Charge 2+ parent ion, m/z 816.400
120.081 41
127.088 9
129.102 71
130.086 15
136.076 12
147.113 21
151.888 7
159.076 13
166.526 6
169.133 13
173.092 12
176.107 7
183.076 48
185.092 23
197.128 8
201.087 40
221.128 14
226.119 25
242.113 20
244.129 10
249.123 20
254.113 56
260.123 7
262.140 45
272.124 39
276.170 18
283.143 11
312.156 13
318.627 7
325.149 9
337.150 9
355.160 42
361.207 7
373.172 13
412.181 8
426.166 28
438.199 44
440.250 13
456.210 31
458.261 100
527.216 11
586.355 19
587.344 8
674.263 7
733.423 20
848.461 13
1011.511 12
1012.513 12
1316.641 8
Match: [Acetyl]-ASATTFYDFKPVDK
Match confidence: almost certain, 99%
Mods: acetylation on the N-terminus
Molecular formula: C76H110N16O24
Monoisotopic mass: 1630.7879 Da
Neutral mass: 1630.785 Da
Order not fixed by the main ion series: A1-S2, T5-F6
Peaks accounted for:
  458.261 y4+
  129.102 y1-H2O+
  254.113 b3-H2O+
  183.076 b2-H2O+
  262.140 y2+
  355.160 b4-H2O+
  120.081 immonium F
  201.087 b2+
  272.124 b3+
  456.210 b5-H2O+
  426.166 internal-FYD
  147.113 y1+
  249.123 internal-TF
  733.423 y6+
  242.113 internal-SAT-H2O
  586.355 y5+
  276.170 internal-FK
  130.086 y1-NH3+
  221.128 internal-TF-CO
  312.156 internal-PVD
  159.076 internal-SA
  440.250 y4-H2O+
  848.461 y7+
  169.133 internal-PV-CO
  373.172 b4+
  173.092 a2+
  136.076 immonium Y
  1012.513 y8+ isotope
  1011.511 y8+
  527.216 internal-TFYD
  244.129 a3+
  197.128 internal-PV
  260.123 internal-SAT
  361.207 y3+

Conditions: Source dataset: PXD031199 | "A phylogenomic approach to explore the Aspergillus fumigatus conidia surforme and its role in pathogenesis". Trypsin shaving of 1e9 conidia for 5 min at 37 C, filtered, acidified, dried; nanoLC (C18, 90 min gradient) on Q Exactive HF, Top15 DDA, positive mode. Sample conditions: material: conidial surface peptides (trypsin shaving); medium: potato dextrose agar. Digestion was done with trypsin. Recorded on Q Exactive HF.